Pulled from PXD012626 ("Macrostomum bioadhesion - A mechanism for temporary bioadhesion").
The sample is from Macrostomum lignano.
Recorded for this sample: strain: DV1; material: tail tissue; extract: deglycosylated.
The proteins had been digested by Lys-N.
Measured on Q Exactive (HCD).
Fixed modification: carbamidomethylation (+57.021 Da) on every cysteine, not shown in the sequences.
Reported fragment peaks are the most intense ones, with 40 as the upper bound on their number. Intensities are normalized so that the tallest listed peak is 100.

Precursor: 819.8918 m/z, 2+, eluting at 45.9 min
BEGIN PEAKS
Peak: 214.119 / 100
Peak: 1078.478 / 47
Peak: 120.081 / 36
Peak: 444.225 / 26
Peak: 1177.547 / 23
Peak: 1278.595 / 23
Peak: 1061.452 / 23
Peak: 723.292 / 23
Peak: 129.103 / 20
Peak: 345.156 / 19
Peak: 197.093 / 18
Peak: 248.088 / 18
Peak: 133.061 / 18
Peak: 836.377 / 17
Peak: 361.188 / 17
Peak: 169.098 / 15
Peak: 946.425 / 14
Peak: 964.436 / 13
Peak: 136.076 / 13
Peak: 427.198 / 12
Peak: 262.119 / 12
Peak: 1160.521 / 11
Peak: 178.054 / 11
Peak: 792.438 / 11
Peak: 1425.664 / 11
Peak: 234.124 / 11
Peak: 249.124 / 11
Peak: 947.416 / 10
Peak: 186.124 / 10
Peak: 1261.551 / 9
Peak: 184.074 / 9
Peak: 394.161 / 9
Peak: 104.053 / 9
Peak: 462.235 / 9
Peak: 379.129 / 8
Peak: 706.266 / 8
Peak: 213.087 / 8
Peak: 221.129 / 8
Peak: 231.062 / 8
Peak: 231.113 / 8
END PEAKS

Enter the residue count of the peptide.
14 residues.

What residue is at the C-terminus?
That is asparagine (N).

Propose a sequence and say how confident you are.
1. VNFTVNQIRGMMDN 0.99

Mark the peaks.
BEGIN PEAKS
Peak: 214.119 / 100 b2
Peak: 1078.478 / 47 y9
Peak: 120.081 / 36 immonium F
Peak: 444.225 / 26 b4-H2O
Peak: 1177.547 / 23 y10
Peak: 1278.595 / 23 y11
Peak: 1061.452 / 23 y9-NH3
Peak: 723.292 / 23 y6
Peak: 129.103 / 20 ?
Peak: 345.156 / 19 ?
Peak: 197.093 / 18 b2-NH3
Peak: 248.088 / 18 y2
Peak: 133.061 / 18 y1
Peak: 836.377 / 17 y7
Peak: 361.188 / 17 b3
Peak: 169.098 / 15 ?
Peak: 946.425 / 14 y8-H2O
Peak: 964.436 / 13 y8
Peak: 136.076 / 13 ?
Peak: 427.198 / 12 ?
Peak: 262.119 / 12 internal NF
Peak: 1160.521 / 11 y10-NH3
Peak: 178.054 / 11 ?
Peak: 792.438 / 11 ?
Peak: 1425.664 / 11 y12
Peak: 234.124 / 11 internal NF-CO
Peak: 249.124 / 11 internal FT
Peak: 947.416 / 10 y8-NH3
Peak: 186.124 / 10 a2
Peak: 1261.551 / 9 ?
Peak: 184.074 / 9 ?
Peak: 394.161 / 9 ?
Peak: 104.053 / 9 immonium M
Peak: 462.235 / 9 b4
Peak: 379.129 / 8 y3
Peak: 706.266 / 8 y6-NH3
Peak: 213.087 / 8 ?
Peak: 221.129 / 8 internal FT-CO
Peak: 231.062 / 8 y2-NH3
Peak: 231.113 / 8 internal FT-H2O
END PEAKS

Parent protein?
Tr-type G domain-containing protein (A0A1I8GCB3), residues 2 to 15; the same sequence is also encoded elsewhere (other genes: 1).

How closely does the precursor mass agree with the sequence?
theoretical_mz=819.8900; error=+2.2 ppm.

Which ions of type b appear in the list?
b2, b3 and b4.